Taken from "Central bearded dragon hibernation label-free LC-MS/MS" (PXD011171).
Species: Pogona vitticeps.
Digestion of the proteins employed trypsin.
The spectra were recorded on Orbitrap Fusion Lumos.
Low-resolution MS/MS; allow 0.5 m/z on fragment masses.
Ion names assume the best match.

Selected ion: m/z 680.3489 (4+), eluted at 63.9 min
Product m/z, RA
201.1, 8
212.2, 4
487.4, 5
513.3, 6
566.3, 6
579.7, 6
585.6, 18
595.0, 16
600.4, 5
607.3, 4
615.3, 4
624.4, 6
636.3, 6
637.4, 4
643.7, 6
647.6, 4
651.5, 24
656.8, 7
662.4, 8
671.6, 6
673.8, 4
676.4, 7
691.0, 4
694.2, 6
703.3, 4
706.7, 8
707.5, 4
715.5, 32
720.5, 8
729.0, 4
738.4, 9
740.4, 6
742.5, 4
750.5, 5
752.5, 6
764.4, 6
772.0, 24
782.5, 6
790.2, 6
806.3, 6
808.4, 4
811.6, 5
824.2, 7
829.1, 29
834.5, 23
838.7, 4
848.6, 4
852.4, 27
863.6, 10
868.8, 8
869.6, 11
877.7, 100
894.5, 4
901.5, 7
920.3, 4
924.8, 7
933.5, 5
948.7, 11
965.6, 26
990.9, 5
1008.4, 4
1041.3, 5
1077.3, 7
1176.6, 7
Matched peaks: y6 at 782.5, y9++ at 595.0, y10++ at 651.5, y11++ at 715.5, y12++ at 772.0, y13++ at 829.1, y14++ at 877.7, y14+++ at 585.6, y18++ at 1077.3, b5 at 566.3, b7 at 738.4, b8 at 852.4, b9 at 965.6, b11 at 1176.6, y11-H2O++ at 706.7, b7-H2O at 720.5, b8-H2O at 834.5, a2 at 201.1
Assignment: DILSHATNLPNIQLYWGSYNSRR - confident, 99%
PTMs: none
Monoisotopic mass: 2717.3674 Da
Intensity explained: 59%
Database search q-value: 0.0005
Species: Pogona vitticeps
Precursor neutral mass: 2717.366 Da
Residues the ladder does not order: D1-H5, A6-T7, Y15-G17, S18-R23